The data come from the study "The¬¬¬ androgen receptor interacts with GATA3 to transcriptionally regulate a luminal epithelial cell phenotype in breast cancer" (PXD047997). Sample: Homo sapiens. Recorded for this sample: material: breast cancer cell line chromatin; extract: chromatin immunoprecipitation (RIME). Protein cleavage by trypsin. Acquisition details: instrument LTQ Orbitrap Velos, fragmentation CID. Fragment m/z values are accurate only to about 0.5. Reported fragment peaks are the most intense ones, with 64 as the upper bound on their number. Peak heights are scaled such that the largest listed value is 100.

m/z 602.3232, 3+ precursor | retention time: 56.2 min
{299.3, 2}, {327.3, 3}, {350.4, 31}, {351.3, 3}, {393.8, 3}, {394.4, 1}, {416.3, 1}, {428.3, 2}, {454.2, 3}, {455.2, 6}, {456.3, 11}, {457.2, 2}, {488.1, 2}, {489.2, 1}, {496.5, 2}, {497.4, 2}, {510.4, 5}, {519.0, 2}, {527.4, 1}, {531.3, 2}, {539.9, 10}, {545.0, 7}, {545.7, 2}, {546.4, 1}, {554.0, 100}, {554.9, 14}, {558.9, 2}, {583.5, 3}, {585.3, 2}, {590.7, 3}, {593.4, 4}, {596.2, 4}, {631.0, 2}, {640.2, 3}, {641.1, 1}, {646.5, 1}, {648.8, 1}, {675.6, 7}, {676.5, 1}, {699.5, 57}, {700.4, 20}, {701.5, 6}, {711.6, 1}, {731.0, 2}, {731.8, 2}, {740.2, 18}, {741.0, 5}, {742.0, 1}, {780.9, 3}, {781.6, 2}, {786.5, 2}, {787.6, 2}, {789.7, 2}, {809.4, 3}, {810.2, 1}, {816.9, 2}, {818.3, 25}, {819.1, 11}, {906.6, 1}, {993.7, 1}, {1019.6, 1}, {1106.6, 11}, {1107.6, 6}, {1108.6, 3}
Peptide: GLGVEALEHLSPGEQLR 99%
Mods: none; Chemical formula: C78H129N23O26; Calculated mass: 1803.9479 Da; Precursor error: -0.1 ppm; Matched intensity: 68%; Cleavages seen: 6 of 16; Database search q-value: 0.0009; Protein match: Androgen receptor (AR, P10275); Position in protein: 248-264; Measured neutral mass: 1803.948 Da; Residues the ladder does not order: G1-L2, A6-L10, P12-R17
Annotated peaks: 699.5 y6 | 350.4 y6++ | 393.8 y7++ | 675.6 y12++ | 740.2 y13++ | 789.7 y14++ | 818.3 y15++ | 327.3 b4 | 456.3 b5 | 1106.6 b11 | 554.0 b11++ | 731.0 y13-H2O++ | 593.4 b12-H2O++ | 457.2 b5 isotope | 700.4 y6 isotope | 1107.6 b11 isotope